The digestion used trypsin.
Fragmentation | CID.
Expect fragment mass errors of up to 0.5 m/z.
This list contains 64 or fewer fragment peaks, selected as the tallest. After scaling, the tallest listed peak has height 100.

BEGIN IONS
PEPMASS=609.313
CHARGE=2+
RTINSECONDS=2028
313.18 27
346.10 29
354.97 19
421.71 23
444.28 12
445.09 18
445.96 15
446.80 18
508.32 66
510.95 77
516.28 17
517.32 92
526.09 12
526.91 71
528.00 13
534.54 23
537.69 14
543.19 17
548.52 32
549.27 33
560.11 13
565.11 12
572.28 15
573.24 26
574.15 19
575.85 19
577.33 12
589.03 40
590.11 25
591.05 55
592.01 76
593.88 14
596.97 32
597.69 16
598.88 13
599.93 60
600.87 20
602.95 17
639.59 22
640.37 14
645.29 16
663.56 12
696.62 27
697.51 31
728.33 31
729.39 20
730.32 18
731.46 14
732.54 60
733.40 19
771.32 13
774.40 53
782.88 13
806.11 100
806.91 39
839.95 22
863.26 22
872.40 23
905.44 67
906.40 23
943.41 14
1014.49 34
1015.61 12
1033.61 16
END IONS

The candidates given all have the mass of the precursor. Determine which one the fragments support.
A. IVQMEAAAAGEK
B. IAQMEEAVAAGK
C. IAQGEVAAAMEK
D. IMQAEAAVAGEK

Answer: B
Series b and y, matched ions: 1 for A, 14 for B, 5 for C and 5 for D.

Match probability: 99%
Peak identities:
m/z 313.18: b3
m/z 346.10: y4
m/z 444.28: b4
m/z 516.28: y6
m/z 517.32: y10^2+
m/z 573.24: b5
m/z 645.29: y7
m/z 774.40: y8
m/z 872.40: b8
m/z 905.44: y9
m/z 906.40: y9 isotope
m/z 943.41: b9
m/z 1014.49: b10
m/z 1015.61: b10 isotope
m/z 1033.61: y10